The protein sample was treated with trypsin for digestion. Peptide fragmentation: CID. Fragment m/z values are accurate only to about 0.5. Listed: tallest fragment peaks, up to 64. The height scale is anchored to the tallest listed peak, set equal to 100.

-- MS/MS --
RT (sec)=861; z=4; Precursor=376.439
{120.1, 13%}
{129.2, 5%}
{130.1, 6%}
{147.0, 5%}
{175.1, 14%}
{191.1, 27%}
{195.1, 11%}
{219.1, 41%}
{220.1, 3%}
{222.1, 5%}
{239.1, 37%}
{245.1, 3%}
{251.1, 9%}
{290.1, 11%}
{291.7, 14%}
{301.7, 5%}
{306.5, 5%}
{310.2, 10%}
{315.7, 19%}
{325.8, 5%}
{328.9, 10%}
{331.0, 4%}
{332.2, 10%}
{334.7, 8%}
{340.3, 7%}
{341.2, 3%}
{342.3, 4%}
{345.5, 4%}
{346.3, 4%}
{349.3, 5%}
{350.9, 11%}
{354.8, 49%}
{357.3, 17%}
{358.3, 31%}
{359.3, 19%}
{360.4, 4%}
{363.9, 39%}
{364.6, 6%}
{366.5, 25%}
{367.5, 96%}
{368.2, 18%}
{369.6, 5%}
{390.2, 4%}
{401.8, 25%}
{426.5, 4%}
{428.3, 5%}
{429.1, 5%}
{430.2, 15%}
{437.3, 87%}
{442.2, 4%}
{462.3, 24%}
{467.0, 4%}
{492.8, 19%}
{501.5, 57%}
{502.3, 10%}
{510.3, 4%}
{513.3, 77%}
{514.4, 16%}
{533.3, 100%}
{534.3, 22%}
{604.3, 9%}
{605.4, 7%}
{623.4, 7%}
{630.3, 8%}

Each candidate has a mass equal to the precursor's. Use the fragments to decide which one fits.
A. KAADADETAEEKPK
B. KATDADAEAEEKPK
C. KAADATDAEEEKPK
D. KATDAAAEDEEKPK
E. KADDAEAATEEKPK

Select E (KADDAEAATEEKPK).

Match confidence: 95%
Fragment assignments: y6^2 at 366.5 | y7^2 at 401.8 | b9^2 or y8^2 at 437.3 | y4 or b5 at 501.5